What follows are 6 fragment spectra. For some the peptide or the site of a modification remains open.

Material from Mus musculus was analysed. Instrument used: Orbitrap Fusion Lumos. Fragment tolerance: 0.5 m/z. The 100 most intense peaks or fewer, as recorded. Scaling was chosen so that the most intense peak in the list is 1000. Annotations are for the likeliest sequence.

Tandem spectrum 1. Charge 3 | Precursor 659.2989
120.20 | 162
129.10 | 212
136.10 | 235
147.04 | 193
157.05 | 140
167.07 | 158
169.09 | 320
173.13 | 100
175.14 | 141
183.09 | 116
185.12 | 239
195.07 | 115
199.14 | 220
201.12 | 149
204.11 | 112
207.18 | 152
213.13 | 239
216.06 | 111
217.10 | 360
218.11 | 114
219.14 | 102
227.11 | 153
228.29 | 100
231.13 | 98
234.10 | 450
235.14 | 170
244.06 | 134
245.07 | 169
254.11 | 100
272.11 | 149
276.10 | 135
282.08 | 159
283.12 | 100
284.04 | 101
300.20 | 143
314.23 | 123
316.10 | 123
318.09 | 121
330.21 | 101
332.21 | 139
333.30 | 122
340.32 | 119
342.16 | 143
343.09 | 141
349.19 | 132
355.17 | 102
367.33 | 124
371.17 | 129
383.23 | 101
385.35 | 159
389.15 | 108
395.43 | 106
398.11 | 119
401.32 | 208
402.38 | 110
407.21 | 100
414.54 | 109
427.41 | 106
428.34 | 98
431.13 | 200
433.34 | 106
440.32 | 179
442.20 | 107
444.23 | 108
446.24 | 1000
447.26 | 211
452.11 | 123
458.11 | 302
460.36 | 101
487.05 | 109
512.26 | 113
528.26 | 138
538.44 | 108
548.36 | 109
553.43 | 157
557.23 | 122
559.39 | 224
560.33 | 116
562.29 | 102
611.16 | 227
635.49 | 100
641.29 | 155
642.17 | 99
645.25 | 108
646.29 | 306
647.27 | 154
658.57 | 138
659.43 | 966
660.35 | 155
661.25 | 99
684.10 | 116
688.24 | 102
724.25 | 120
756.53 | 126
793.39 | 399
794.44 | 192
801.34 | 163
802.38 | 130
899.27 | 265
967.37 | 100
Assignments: none
First choice: not identified

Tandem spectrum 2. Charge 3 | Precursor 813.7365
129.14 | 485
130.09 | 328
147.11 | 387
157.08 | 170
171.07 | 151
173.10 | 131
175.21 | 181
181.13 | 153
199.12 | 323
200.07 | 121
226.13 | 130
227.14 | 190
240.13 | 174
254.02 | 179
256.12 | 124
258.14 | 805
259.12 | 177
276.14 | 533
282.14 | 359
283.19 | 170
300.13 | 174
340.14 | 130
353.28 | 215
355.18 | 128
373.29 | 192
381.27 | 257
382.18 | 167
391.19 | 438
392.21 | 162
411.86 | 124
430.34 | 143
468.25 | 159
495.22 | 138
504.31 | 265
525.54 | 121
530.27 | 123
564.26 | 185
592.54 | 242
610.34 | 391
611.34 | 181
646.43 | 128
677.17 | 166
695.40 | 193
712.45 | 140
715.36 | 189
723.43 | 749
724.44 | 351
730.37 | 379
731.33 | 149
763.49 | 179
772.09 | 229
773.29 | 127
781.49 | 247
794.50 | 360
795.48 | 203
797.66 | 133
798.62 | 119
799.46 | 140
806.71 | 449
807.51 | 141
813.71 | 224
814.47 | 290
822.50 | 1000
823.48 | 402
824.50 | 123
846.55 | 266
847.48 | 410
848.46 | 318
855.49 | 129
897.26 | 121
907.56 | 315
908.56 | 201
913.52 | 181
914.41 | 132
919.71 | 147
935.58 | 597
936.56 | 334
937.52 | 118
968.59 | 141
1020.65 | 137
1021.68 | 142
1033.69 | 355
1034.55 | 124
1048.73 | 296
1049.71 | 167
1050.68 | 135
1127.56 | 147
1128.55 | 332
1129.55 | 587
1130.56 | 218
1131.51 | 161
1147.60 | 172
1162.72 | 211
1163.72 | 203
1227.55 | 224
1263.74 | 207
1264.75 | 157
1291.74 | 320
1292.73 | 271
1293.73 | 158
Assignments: 157.08 y1-18; 175.21 y1; 240.13 b2-18; 258.14 b2; 355.18 y3-98 or b3-18; 373.29 b3; 468.25 b4-18 or y9-98^2; 610.34 y6-98; 611.34 y6-98 13C; 712.45 b6; 772.09 y14-98^2; 799.46 b7; 822.50 y8-98; 823.48 y8-98 13C; 913.52 b8; 914.41 b8 13C; 935.58 y9-98; 936.56 y9-98 13C; 1033.69 y9; 1034.55 y9 13C; 1162.72 y11-98
First choice: KEDIEPSNHENLIVLSAPT(+79.97)PR
Est. probability: 0.75
Also possible: KEDIEPSNHENLIVLS(+79.97)APTPR - 0.25

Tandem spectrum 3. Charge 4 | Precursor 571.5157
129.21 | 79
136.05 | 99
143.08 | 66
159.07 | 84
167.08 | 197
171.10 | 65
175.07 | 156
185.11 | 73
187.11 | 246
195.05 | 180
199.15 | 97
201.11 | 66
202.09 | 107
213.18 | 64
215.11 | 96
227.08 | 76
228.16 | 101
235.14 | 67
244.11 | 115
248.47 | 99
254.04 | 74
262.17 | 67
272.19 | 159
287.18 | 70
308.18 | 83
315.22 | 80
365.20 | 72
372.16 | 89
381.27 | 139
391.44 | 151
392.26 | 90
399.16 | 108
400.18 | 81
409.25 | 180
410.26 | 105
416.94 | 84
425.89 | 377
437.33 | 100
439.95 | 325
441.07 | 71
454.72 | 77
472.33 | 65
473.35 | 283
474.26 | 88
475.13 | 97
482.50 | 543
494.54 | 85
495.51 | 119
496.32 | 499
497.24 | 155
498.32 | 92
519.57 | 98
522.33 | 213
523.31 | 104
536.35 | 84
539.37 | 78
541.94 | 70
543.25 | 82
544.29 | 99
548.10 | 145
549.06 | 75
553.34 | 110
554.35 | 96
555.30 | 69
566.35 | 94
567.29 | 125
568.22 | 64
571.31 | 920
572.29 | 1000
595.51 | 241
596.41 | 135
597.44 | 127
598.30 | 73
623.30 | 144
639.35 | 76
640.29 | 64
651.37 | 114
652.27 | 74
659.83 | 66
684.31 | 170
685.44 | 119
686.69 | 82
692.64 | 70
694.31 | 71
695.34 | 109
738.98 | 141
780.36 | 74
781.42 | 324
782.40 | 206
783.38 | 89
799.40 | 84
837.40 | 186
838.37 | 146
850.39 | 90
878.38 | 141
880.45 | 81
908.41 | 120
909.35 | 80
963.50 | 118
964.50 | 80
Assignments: 175.07 y1; 187.11 a2; 215.11 b2; 262.17 y2; 272.19 b3; 381.27 y3-18 or a4; 399.16 y3; 409.25 b4; 425.89 y8-98^2; 454.72 b9^2; 496.32 y4; 497.24 y4 13C; 522.33 b5; 651.37 b6; 684.31 y6; 780.36 b7; 781.42 y7; 782.40 y7 13C; 837.40 b8; 908.41 b9; 909.35 b9 13C; 963.50 y9-98; 964.50 y9-98 13C
First choice: DVGHLEEGASGGLLS(+79.97)PSTPHSR
Est. probability: 0.99
Also possible: -
Mods: phosphorylation on S15
Precursor error: +0.4 ppm
Bonds covered: 14 of 21
Protein match: 182 kDa tankyrase-1-binding protein (Tnks1bp1, P58871)
Protein's organism: Mus musculus
Stretches of unproven order: D1-V2, S10-S15, S17-T18

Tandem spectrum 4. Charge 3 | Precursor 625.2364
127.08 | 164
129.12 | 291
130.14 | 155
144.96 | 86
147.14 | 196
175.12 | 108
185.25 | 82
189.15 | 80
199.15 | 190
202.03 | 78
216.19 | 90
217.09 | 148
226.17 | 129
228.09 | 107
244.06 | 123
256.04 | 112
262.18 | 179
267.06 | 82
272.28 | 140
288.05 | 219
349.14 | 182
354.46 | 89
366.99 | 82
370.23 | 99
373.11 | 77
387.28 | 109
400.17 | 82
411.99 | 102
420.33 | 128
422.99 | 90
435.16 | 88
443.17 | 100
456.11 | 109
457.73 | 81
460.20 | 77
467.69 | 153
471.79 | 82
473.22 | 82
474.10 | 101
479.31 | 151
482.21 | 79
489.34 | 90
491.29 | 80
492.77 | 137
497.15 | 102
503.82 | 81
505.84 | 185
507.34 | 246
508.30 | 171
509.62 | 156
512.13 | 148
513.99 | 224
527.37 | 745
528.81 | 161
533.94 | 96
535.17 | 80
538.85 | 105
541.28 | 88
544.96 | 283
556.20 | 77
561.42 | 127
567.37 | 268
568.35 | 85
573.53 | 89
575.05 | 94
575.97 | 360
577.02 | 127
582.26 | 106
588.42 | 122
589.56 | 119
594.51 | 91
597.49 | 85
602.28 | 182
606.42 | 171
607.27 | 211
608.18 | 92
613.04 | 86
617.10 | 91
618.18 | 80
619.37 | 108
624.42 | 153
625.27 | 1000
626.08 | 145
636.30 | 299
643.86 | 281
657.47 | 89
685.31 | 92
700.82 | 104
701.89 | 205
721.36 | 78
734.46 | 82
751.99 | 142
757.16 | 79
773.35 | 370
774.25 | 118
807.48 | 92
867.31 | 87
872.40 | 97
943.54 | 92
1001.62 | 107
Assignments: 127.08 b2-18; 129.12 y1-18; 147.14 y1; 262.18 y2; 349.14 y3; 507.34 y5; 544.96 y10^2; 602.28 y11^2; 636.30 y6; 643.86 y12-98^2; 773.35 y7; 774.25 y7 13C; 872.40 y8
First choice: GSETDT(+79.97)DSEVHESASDK
Est. probability: 0.75
Also possible: GSET(+79.97)DTDSEVHESASDK - 0.15; GS(+79.97)ETDTDSEVHESASDK - 0.05
Protein match: Protein PRRC2C (Prrc2c, Q3TLH4)
Protein's organism: Mus musculus

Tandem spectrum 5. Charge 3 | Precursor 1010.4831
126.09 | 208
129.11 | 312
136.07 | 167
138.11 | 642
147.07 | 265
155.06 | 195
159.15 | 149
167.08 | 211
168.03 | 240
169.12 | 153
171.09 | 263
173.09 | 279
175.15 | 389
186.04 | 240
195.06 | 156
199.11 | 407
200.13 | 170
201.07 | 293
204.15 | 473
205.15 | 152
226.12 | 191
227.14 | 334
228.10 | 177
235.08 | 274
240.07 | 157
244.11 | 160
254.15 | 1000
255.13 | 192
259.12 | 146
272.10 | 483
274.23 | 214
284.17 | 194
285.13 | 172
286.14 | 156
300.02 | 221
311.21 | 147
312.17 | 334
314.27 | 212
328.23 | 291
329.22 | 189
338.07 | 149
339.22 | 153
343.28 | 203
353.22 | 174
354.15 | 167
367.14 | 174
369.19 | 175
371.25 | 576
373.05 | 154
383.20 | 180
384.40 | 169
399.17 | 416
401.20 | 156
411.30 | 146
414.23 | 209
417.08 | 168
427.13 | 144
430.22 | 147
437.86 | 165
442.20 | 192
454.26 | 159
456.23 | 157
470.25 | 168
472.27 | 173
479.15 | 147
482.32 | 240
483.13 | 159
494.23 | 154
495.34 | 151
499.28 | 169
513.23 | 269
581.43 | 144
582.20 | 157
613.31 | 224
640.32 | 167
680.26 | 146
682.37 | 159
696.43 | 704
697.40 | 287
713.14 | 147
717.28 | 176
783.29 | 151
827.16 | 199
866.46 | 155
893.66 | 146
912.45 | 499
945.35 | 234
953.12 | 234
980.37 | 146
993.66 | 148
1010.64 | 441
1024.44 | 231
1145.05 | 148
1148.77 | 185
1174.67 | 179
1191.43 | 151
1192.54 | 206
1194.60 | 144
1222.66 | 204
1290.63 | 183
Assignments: none
First choice: not identified

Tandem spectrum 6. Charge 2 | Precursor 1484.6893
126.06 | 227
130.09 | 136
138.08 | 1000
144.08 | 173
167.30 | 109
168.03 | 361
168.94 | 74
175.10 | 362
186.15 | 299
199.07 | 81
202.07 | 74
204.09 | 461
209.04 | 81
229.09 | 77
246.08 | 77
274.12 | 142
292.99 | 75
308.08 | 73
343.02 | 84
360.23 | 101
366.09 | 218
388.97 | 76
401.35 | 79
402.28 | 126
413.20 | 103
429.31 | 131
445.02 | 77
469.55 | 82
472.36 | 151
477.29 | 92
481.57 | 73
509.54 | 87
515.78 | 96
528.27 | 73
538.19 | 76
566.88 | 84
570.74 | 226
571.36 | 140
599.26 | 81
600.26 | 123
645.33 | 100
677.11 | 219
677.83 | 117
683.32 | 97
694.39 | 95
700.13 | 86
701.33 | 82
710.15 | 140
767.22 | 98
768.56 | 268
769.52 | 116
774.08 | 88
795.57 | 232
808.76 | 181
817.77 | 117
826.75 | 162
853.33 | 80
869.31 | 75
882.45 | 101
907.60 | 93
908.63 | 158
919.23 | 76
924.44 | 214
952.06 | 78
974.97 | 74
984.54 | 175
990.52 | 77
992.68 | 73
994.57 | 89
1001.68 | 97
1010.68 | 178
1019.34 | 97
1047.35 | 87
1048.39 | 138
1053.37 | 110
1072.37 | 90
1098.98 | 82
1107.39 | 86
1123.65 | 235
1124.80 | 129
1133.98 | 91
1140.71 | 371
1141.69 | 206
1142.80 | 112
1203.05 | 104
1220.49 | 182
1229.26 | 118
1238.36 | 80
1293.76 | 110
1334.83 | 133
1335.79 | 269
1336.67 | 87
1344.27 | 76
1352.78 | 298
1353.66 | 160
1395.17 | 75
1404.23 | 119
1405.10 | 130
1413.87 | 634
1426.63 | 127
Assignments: none
First choice: unidentified